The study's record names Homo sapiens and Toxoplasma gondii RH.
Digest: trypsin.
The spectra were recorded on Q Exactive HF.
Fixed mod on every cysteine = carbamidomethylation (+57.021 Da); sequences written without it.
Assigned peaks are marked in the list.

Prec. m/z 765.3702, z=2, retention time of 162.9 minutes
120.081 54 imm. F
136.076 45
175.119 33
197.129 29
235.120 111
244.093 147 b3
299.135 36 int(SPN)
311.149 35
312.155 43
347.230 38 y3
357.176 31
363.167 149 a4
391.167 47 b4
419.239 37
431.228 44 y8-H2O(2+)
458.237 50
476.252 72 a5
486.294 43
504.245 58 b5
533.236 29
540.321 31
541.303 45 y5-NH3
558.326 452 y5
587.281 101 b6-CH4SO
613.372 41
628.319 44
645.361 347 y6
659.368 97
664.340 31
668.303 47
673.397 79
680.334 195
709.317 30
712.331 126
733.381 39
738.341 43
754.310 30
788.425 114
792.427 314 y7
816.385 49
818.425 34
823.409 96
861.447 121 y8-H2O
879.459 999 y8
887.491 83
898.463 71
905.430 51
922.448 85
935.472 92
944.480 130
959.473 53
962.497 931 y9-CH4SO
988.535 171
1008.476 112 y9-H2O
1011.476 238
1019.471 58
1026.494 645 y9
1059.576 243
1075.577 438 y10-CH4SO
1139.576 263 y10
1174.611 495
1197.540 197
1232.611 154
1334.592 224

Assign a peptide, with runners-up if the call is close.
AGDFLM(+15.99)SFSPNSIK
Posterior probability: 0.99

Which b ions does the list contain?
b3, b4 and b5.

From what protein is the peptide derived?
PAN domain-containing protein (TGVEG_232400, A0A125YYV2, Toxoplasma gondii), residues 351 to 364; the same sequence is also encoded elsewhere (other genes: 1).

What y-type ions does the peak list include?
y3, y5, y6, y7, y8, y9 and y10.